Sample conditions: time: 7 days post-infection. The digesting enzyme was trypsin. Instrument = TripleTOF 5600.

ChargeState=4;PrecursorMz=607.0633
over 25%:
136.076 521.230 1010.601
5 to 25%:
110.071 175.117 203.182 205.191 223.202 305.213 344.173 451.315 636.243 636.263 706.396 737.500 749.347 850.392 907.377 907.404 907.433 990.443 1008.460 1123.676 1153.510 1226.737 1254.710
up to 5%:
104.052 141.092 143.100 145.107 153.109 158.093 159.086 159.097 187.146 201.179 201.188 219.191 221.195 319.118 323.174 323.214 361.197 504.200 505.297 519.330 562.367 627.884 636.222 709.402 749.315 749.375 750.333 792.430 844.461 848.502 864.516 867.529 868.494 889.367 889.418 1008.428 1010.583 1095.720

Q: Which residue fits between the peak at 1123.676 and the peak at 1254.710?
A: They sit 131.034 apart, and that matches methionine (M) (residue mass 131.040).

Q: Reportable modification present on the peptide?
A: Yep: an iTRAQ 8-plex tag on the N-terminus, an iTRAQ 8-plex tag on K1 and carbamidomethylation on C13.

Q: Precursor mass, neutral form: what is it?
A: (m/z − 1.00728) × 4 = 2424.224 Da.

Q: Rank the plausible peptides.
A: [iTRAQ8plex]-K[iTRAQ8plex]GTDIMYTGTLDC[Carbamidomethyl]WR, near certain

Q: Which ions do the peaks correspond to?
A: 175.12 is y1, 361.20 is y2, 521.23 is y3, 636.26 is y4, 749.35 is y5, 850.39 is y6, 907.40 is y7, 1008.46 is y8, 737.50 is b1, 1010.60 is b4, 1123.68 is b5, 1254.71 is b6, 709.40 is b7^2, 158.09 is y1-NH3, 344.17 is y2-NH3, 504.20 is y3-NH3, 990.44 is y8-H2O, 1153.51 is y9-H2O, 1226.74 is a6, 104.05 is immonium M, 136.08 is immonium Y, 305.21 is cleaved tag

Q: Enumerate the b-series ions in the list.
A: b1, b4, b5, b6 and b7.

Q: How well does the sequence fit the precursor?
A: Theory gives m/z 607.0671; the error is then -6.2 ppm.

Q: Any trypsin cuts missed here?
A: Cleavage did not occur after K1; the total is 1.

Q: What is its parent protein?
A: ADP/ATP translocase (SLC25A4, A0ABI7VVA2), residues 282 to 296.